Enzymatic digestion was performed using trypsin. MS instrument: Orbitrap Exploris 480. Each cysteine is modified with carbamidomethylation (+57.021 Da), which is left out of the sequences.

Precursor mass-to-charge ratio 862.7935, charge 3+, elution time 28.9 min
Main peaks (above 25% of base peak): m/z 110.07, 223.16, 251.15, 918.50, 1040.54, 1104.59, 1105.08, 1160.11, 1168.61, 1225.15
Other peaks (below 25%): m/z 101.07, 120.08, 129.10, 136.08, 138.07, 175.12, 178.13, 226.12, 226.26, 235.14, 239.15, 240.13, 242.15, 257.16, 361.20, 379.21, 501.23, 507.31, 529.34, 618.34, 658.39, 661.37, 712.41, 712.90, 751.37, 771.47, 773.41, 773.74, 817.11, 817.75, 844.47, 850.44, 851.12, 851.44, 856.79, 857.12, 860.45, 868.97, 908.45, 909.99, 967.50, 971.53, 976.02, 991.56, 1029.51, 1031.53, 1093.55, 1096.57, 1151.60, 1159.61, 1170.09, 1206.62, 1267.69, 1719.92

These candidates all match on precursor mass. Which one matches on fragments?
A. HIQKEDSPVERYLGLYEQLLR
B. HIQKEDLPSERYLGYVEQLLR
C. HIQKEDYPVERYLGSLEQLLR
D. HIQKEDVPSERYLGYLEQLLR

Candidate D. Compare the matched b and y ions: 19 for A, 16 for B, 18 for C and 23 for D.

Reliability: 99%
What each peak is: {"imm Q": 101.07, "imm H": 110.07, "imm Y": 136.08, "y1": 175.12, "a2": 223.16, "int(IQ)": 242.15, "b2": 251.15, "int(QK)": 257.16, "b3-18": 361.20, "b3": 379.21, "int(QKED)": 501.23, "b4": 507.31, "y4": 529.34, "b5-18": 618.34, "y5": 658.39, "y11^2": 712.41, "b6": 751.37, "y6": 771.47, "y20^3": 817.11, "b7": 850.44, "prec-18^3": 856.79, "prec-17^3": 857.12, "y14-17^2": 860.45, "y14^2": 868.97, "b15^2": 908.45, "y15-17^2": 909.99, "y15^2": 918.50, "y16-17^2": 967.50, "y16^2": 976.02, "y8": 991.56, "b17^2": 1029.51, "y17-18^2": 1031.53, "y17^2": 1040.54, "b18^2": 1093.55, "y18^2": 1104.59, "y19-18^2": 1159.61, "y19-17^2": 1160.11, "y19^2": 1168.61, "b20^2": 1206.62, "y20^2": 1225.15, "y10": 1267.69, "y14-17": 1719.92}